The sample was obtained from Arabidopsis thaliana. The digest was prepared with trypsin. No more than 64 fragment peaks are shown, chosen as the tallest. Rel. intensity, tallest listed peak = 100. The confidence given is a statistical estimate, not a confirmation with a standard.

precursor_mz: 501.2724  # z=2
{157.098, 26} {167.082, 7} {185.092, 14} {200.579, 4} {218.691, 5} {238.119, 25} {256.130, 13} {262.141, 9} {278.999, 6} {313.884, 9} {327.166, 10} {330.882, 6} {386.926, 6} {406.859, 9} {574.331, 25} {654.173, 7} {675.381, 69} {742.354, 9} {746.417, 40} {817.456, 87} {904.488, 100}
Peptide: PSAATSSRPK
ID confidence: firm, 99%
Mods: none; Elemental formula: C41H72N14O15; Calculated monoisotopic mass: 1000.5302 Da; Matched intensity: 85%; Precursor neutral mass: 1000.530 Da; Order taken from the database: S6-K10
Fragment ions:
{157.098, 26} [a2] {167.082, 7} [b2-18] {185.092, 14} [b2] {200.579, 4} [?] {218.691, 5} [?] {238.119, 25} [b3-18] {256.130, 13} [b3] {262.141, 9} [?] {278.999, 6} [?] {313.884, 9} [?] {327.166, 10} [b4] {330.882, 6} [?] {386.926, 6} [?] {406.859, 9} [?] {574.331, 25} [y5] {654.173, 7} [?] {675.381, 69} [y6] {742.354, 9} [?] {746.417, 40} [y7] {817.456, 87} [y8] {904.488, 100} [y9]